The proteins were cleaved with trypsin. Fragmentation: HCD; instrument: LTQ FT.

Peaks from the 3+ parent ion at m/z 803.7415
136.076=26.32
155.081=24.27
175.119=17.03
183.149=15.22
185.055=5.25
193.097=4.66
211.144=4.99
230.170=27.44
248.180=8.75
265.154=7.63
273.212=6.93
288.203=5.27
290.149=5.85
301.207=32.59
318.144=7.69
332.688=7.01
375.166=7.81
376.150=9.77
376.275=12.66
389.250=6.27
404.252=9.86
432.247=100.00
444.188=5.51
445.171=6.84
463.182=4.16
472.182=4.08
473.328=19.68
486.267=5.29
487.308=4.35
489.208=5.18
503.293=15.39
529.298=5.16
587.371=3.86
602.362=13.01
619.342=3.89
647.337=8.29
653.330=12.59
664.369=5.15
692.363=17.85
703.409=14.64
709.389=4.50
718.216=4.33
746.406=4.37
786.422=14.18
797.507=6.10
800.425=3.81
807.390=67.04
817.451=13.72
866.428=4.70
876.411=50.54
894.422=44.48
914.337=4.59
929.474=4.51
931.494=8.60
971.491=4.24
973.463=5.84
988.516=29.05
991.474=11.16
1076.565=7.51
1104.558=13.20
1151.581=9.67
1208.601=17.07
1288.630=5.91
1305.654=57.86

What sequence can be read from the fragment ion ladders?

A precursor at m/z 803.7415 with charge 3+ means a neutral mass of 2408.203 Da.

Reading from the C-terminal end, the y series starts at water plus a proton (19.018):
y1 175.119: +156.101 = R
y2 288.203: +113.084 = L/I
y3 389.250: +101.047 = T
y4 503.293: +114.043 = N
y5 602.362: +99.069 = V
y6 703.409: +101.047 = T
y7 817.451: +114.042 = N
y8 931.494: +114.043 = N
y9 988.516: +57.022 = G
y10 1151.581: +163.065 = Y
y11 1208.601: +57.020 = G
y12 1305.654: +97.053 = P
The last y ion falls 1103.56 short of MH+, which corresponds to a gap, left open

From a start of one proton (1.007), the b ions read from the N-terminal end:
b1 301.207: +300.200 = A with the terminal +229.16
b2 432.247: +131.040 = M
b3 529.298: +97.051 = P
b4 692.363: +163.065 = Y
b5 807.390: +115.027 = D
b6 894.422: +87.032 = S
b7 991.474: +97.052 = P
b8 1104.558: +113.084 = L/I

Matched to [TMT6plex]-AMPYDSPIPGYGNNTVNTLR, 2408.200 Da calc. The ladders do not distinguish L from I.

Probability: 0.99
Fragment ions: Y immonium 136.076, int(PG) 155.081, y(1) 175.119, int(PI-CO) 183.149, int(PI) 211.144, cleaved tag 230.170, a(1) 273.212, y(2) 288.203, b(1) 301.207, int(PGY) 318.144, int(PGYG) 375.166, int(PYD) 376.150, y(3) 389.250, a(2) 404.252, b(2) 432.247, int(PYDS) 463.182, y(4)-NH3 486.267, int(PGYGN) 489.208, y(4) 503.293, b(3) 529.298, y(5) 602.362, y(12)^2 653.330, a(4) 664.369, b(4) 692.363, y(6) 703.409, y(7)-NH3 800.425, b(5) 807.390, y(7) 817.451, a(6) 866.428, b(6)-H2O 876.411, b(6) 894.422, y(8) 931.494, y(9)-NH3 971.491, b(7)-H2O 973.463, y(9) 988.516, b(7) 991.474, a(8) 1076.565, b(8) 1104.558, y(10) 1151.581, y(11) 1208.601, y(12)-NH3 1288.630, y(12) 1305.654